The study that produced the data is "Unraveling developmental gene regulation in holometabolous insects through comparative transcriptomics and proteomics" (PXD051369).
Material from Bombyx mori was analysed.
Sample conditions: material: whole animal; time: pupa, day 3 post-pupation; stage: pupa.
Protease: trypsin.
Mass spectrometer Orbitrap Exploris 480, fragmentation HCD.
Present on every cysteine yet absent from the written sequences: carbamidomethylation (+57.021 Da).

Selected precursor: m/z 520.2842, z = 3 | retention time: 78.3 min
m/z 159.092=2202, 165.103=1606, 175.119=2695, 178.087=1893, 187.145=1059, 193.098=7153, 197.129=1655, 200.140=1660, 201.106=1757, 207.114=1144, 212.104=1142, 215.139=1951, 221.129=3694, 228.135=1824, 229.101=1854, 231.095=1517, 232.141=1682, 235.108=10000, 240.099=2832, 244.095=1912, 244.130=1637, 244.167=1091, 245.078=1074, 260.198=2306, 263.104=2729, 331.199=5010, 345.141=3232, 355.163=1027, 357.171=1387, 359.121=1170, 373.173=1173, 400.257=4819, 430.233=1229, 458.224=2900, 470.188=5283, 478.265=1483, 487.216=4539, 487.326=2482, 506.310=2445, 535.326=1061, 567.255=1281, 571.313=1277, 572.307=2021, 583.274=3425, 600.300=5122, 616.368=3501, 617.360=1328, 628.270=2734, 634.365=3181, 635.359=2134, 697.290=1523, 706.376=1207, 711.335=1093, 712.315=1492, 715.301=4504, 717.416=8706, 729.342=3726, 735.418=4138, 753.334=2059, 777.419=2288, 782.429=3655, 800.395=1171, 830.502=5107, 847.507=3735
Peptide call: KDENLELTENLLK
Confidence: confident
Could also be: nothing close
Modifications: none
Elemental formula: C67H115N17O25
Mass error: +3.7 ppm
Protein match: Aminotransferase class I/classII large domain-containing protein (101742893, A0A8R2ANJ4)
Protein positions: 439-451
Precursor neutral mass: 1557.831 Da
Residues the ladder does not order: K1-D2, L12-K13
Fragment ions: {"260.20": "y2", "187.15": "y3²⁺", "487.33": "y4", "244.17": "y4²⁺", "616.37": "y5", "717.42": "y6", "830.50": "y7", "244.13": "b2", "373.17": "b3", "487.22": "b4", "600.30": "b5", "729.34": "b6", "355.16": "b3-H2O", "178.09": "b3-H2O²⁺", "470.19": "b4-NH3", "235.11": "b4-H2O²⁺", "583.27": "b5-NH3", "711.34": "b6-H2O", "712.32": "b6-NH3", "572.31": "a5", "345.14": "int. TEN", "359.12": "int. DEN", "458.22": "int. LTEN"}